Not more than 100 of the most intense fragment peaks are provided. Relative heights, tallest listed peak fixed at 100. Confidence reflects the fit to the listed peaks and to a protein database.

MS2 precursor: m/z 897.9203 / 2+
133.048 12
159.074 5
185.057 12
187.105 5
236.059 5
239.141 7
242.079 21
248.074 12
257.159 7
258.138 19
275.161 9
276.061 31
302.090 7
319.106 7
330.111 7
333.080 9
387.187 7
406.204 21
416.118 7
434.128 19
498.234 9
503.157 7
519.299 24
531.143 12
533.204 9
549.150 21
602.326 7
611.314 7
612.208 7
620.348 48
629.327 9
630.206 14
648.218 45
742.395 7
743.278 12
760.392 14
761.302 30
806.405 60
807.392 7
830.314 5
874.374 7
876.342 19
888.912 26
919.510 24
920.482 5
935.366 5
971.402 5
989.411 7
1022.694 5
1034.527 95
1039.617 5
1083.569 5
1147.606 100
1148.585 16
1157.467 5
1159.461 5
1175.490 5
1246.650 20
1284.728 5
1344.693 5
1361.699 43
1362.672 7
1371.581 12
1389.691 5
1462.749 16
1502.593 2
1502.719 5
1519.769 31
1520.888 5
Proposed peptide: DC[Carbamidomethyl]GTDVLDLWTLMQK
Chance of being right: 99%
PTMs: carbamidomethylation on C2
Formula: C77H123N19O26S2
Calculated monoisotopic mass: 1793.8328 Da
Error: -3.8 ppm
Bond coverage: 11 of 14
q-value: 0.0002
Ion assignments:
159.074 int(GT)
248.074 a2
257.159 y2-H2O
258.138 y2-NH3
276.061 b2
319.106 int(C[Carbamidomethyl]GT)
333.080 b3
406.204 y3
416.118 b4-H2O
434.128 b4
519.299 y4
531.143 b5-H2O
549.150 b5
602.326 y5-H2O
620.348 y5
630.206 b6-H2O
648.218 b6
760.392 y13²⁺
761.302 b7
806.405 y6
876.342 b8
888.912 precursor-H2O²⁺
919.510 y7
971.402 b9-H2O
989.411 b9
1034.527 y8
1147.606 y9
1157.467 b10-H2O
1175.490 b10
1246.650 y10
1344.693 y11-NH3
1361.699 y11
1462.749 y12
1502.719 y13-NH3
1519.769 y13

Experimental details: The protease used was trypsin.